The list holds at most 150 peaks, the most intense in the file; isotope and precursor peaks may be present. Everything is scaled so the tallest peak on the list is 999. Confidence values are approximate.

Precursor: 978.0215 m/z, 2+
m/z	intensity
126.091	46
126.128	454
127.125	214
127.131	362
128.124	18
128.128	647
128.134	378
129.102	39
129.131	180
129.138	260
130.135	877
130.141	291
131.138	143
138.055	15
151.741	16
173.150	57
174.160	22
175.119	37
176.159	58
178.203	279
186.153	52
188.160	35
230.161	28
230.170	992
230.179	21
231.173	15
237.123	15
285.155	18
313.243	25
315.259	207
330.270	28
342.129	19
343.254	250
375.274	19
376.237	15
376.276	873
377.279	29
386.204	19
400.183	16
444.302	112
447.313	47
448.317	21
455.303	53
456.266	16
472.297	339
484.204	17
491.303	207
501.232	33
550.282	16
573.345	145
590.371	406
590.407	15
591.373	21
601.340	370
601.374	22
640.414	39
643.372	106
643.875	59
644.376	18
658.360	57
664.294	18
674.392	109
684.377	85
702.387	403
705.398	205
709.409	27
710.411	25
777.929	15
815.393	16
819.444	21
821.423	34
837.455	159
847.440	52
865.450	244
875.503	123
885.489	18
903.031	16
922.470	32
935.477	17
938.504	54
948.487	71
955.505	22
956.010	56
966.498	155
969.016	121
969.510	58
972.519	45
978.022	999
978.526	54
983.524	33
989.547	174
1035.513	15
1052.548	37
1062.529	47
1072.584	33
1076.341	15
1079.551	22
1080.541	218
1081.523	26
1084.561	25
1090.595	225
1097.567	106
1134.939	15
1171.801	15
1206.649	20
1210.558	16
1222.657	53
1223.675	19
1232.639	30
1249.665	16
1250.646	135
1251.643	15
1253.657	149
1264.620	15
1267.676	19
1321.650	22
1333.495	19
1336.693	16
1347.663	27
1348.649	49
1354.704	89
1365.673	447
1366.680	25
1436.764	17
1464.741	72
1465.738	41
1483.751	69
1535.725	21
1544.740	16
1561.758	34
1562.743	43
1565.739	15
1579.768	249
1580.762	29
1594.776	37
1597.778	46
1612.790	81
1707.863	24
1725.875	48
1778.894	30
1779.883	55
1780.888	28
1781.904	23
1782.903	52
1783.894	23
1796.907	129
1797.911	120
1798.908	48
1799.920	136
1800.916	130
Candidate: (tmt)-LEETYTNK(ac)DVDK(tmt), 90%
Modified residues: a TMT 6/10/11-plex tag on the N-terminus, acetylation on K8 and a TMT 6/10/11-plex tag on K12
Mass error: -0.8 ppm
From protein: Hydroxymethylglutaryl-CoA synthase, mitochondrial (Hmgcs2, P54869)
Protein positions: 343-354
Order taken from the database: none
Identified fragments: 126.091 Imm-K(ac)-NH3, 126.128 reporter ion, 127.125 reporter ion, 127.131 reporter ion, 128.124 reporter ion, 128.128 reporter ion, 128.134 reporter ion, 129.131 reporter ion, 129.138 reporter ion, 130.135 reporter ion, 130.141 reporter ion, 131.138 reporter ion, 230.170 tag ion, 231.173 tag ion iso1, 285.155 int NK(ac), 315.259 a1, 343.254 b1, 376.276 y1, 377.279 y1 iso1, 386.204 int TNK(ac), 400.183 int NK(ac)D, 444.302 a2, 472.297 b2, 491.303 y2, 501.232 int TNK(ac)D, 573.345 a3, 590.371 y3, 591.373 y3 iso1, 601.340 b3, 674.392 a4, 684.377 b4-H2O, 702.387 b4, 705.398 y4, 837.455 a5, 847.440 b5-H2O, 865.450 b5, 875.503 y5, 938.504 a6, 948.487 b6-H2O, 966.498 b6, 969.016 precursor-H2O(2+), 969.510 precursor-H2O(2+) iso1, 972.519 y6-NH3, 978.022 precursor(2+), 978.526 precursor(2+) iso1, 989.547 y6, 1052.548 a7, 1062.529 b7-H2O, 1072.584 y7-H2O, 1080.541 b7, 1090.595 y7, 1222.657 a8, 1232.639 b8-H2O, 1250.646 b8, 1251.643 b8 iso1, 1253.657 y8, 1336.693 y9-H2O, 1347.663 b9-H2O, 1348.649 b9-NH3, 1354.704 y9, 1365.673 b9, 1366.680 b9 iso1, 1464.741 b10, 1465.738 b10 iso1, 1483.751 y10, 1561.758 b11-H2O, 1562.743 b11-NH3, 1579.768 b11, 1580.762 b11 iso1, 1594.776 y11-H2O, 1612.790 y11

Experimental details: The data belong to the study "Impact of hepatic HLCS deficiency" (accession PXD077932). Origin (species): Mus musculus. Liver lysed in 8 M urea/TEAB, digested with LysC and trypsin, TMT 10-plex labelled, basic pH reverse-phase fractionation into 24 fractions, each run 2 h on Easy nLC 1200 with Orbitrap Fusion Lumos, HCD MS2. Protein cleavage by trypsin. Spectra were recorded on Orbitrap Fusion Lumos using HCD fragmentation.